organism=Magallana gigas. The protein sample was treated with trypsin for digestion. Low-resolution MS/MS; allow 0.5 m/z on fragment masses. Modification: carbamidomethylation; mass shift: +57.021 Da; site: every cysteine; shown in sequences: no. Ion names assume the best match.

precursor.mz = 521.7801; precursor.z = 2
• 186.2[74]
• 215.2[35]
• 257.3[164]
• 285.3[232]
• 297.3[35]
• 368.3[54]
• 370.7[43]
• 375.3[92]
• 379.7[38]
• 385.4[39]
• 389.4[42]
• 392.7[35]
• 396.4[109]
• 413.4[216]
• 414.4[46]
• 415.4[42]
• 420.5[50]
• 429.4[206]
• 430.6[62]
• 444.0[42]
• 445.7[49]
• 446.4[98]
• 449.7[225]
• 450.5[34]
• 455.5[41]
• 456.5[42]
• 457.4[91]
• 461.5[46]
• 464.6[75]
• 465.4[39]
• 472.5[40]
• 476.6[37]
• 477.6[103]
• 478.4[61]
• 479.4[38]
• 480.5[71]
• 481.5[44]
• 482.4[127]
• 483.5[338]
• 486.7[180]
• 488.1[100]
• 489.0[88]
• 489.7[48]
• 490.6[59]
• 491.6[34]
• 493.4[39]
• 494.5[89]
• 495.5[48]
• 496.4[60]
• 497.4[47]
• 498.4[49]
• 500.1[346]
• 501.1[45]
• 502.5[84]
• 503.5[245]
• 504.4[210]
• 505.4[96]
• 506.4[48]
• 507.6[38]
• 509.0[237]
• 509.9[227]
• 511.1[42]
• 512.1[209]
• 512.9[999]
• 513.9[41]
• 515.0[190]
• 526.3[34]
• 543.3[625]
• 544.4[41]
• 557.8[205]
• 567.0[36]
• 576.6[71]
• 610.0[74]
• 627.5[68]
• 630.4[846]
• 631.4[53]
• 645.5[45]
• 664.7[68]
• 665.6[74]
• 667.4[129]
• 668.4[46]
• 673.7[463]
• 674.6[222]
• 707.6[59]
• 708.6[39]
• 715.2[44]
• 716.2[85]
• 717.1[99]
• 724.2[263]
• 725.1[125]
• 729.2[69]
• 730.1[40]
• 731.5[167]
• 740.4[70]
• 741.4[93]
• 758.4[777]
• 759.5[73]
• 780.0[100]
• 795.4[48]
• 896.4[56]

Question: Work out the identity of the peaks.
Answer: 186.2 -> b3+, 257.3 -> a4+, 285.3 -> b4+, 413.4 -> b5+, 414.4 -> b5+ iso1, 429.4 -> y8++ or y4-NH3+, 446.4 -> y4+, 500.1 -> b6+, 501.1 -> b6+ iso1, 512.9 -> prec-H2O++, 543.3 -> y5+, 544.4 -> y5+ iso1, 630.4 -> y6+, 631.4 -> y6+ iso1, 740.4 -> y7-H2O+, 741.4 -> y7-NH3+, 758.4 -> y7+, 759.5 -> y7+ iso1, 795.4 -> b9+, 896.4 -> b10+

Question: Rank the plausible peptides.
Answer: GGAVQSPPTTK
Chance of being right: 99%

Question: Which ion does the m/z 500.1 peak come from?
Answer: For m/z 500.1, the assignment is b6+: the first 6 residues (GGAVQS), charge 1+.

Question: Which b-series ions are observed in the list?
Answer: b3, b4, b5, b6, b9 and b10.

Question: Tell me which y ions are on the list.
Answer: y4, y5, y6 and y7.

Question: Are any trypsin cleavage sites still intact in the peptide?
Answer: None.